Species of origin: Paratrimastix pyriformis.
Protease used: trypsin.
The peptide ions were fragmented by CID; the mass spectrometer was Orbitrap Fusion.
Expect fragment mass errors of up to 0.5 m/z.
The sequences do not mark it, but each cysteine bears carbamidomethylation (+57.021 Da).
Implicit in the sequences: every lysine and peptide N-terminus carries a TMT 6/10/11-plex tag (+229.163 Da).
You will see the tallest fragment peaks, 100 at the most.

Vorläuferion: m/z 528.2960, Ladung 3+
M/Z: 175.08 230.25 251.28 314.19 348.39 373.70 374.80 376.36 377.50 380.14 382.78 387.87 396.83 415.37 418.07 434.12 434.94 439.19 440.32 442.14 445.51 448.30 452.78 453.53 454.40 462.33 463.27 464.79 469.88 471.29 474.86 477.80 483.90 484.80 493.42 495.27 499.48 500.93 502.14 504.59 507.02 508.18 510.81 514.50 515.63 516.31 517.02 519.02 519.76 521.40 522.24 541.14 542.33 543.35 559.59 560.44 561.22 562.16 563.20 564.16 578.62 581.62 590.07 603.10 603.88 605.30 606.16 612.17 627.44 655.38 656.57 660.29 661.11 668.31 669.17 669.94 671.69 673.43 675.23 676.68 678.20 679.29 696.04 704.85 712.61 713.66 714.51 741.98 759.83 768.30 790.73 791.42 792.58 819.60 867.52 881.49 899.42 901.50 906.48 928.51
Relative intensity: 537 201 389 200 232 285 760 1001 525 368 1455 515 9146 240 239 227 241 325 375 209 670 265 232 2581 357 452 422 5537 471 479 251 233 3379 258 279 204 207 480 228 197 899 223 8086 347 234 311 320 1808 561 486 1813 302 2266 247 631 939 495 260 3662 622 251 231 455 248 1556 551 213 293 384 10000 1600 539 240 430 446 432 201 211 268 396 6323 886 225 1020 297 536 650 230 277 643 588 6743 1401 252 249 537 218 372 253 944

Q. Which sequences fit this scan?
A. LAGALHLDWMAR
Confidence: 0.99
Runners-up: n/a

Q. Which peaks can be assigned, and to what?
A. 175.08 y1, 453.53 b7(2+), 464.79 y7(2+), 471.29 b3, 510.81 b8(2+), 522.24 precursor-18(3+), 542.33 b4, 543.35 b4 iso1, 563.20 y4, 564.16 y4 iso1, 603.88 b9(2+), 655.38 b5, 656.57 b5 iso1, 678.20 y5, 679.29 y5 iso1, 704.85 b11(2+), 791.42 y6, 928.51 y7

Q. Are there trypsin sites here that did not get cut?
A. None.

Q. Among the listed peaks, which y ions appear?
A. y1, y4, y5, y6 and y7.

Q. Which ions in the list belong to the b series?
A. b3, b4, b5, b7, b8, b9 and b11.

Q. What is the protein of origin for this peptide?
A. Uncharacterized protein (PAPYR_6615, A0ABQ8UM04), residues 215 to 226.